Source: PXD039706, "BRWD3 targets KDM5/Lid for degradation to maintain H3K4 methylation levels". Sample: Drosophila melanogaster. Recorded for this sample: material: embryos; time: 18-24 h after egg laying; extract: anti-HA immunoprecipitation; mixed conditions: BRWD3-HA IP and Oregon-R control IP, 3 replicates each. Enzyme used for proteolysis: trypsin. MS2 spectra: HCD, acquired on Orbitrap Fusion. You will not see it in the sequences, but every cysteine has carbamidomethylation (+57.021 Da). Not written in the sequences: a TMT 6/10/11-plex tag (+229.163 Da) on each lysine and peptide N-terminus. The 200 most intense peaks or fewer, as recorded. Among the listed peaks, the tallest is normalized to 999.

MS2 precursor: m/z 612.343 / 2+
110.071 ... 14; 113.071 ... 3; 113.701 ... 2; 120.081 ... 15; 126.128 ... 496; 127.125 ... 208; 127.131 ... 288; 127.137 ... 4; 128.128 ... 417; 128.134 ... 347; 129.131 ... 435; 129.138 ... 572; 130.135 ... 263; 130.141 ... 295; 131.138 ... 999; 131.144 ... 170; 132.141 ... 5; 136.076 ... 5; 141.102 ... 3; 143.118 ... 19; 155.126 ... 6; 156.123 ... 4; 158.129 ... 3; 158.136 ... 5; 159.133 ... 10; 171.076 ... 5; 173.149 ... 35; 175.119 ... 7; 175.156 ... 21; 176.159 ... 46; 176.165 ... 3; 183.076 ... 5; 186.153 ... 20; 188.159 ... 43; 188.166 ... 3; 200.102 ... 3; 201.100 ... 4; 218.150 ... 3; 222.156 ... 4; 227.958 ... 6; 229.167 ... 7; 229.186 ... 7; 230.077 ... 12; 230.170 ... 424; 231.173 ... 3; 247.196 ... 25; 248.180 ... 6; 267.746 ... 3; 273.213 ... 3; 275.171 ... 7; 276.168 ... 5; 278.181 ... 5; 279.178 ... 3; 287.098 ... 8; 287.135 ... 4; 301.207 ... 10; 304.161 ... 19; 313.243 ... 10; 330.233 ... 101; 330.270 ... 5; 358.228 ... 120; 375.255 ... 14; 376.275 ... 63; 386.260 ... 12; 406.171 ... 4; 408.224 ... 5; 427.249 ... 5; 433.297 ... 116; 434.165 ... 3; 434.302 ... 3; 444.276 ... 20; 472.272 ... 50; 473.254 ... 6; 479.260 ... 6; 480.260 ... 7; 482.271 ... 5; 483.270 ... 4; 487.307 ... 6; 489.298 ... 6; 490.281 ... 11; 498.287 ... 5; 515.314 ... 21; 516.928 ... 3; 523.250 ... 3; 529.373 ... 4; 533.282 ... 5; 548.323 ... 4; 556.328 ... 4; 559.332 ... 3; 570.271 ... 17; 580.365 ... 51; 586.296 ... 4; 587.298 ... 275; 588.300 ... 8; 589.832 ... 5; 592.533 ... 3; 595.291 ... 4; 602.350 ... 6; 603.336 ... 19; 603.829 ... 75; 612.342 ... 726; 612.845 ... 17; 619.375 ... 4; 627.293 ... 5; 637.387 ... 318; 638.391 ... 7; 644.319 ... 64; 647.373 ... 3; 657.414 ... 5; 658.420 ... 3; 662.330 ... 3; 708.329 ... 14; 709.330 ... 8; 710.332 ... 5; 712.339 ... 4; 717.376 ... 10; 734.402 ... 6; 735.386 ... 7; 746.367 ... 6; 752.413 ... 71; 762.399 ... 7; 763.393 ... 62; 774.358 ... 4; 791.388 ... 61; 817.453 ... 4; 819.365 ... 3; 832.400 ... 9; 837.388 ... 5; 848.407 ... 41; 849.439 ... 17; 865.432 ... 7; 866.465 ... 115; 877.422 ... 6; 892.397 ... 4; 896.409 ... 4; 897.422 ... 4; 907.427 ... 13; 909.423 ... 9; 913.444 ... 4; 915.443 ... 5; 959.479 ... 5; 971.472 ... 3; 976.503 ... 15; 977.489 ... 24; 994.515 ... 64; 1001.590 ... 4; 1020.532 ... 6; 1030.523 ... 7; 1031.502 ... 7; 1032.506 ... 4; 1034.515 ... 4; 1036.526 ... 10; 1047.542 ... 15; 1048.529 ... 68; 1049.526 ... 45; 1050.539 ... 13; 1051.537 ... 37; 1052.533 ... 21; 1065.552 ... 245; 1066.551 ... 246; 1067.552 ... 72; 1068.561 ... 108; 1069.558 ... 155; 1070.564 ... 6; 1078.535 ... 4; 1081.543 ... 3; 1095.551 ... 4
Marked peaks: [(376.275, "y1"), (433.297, "y2"), (580.365, "y3"), (637.387, "y4"), (752.413, "y5"), (358.228, "b1"), (472.272, "b2"), (587.298, "b3"), (644.319, "b4"), (791.388, "b5"), (848.407, "b6"), (619.375, "y4-H2O"), (734.402, "y5-H2O"), (735.386, "y5-NH3"), (570.271, "b3-NH3"), (627.293, "b4-NH3"), (774.358, "b5-NH3"), (330.233, "a1"), (444.276, "a2"), (763.393, "a5"), (603.336, "precursor-H2O²⁺"), (603.829, "precursor-NH3²⁺"), (612.342, "precursor²⁺"), (230.077, "int. ND"), (287.098, "int. NDG"), (434.165, "int. NDGF"), (120.081, "imm(F)"), (230.170, "tag ion"), (126.128, "tag reporter"), (127.125, "tag reporter"), (127.131, "tag reporter"), (127.137, "tag reporter"), (128.128, "tag reporter"), (128.134, "tag reporter"), (129.131, "tag reporter"), (129.138, "tag reporter"), (130.135, "tag reporter"), (130.141, "tag reporter"), (131.138, "tag reporter"), (131.144, "tag reporter"), (132.141, "tag reporter M+1"), (231.173, "tag ion M+1"), (434.302, "y2 M+1"), (588.300, "b3 M+1"), (612.845, "precursor²⁺ M+1"), (638.391, "y4 M+1")]
Peptide call: QNDGFGK
ID confidence: 0.99
Modifications: only the fixed ones
Theoretical neutral mass: 1222.6712 Da
Explained intensity: 78%
Bonds covered: 6 of 6
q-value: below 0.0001
Species: Drosophila melanogaster
Residues the ladder does not order: none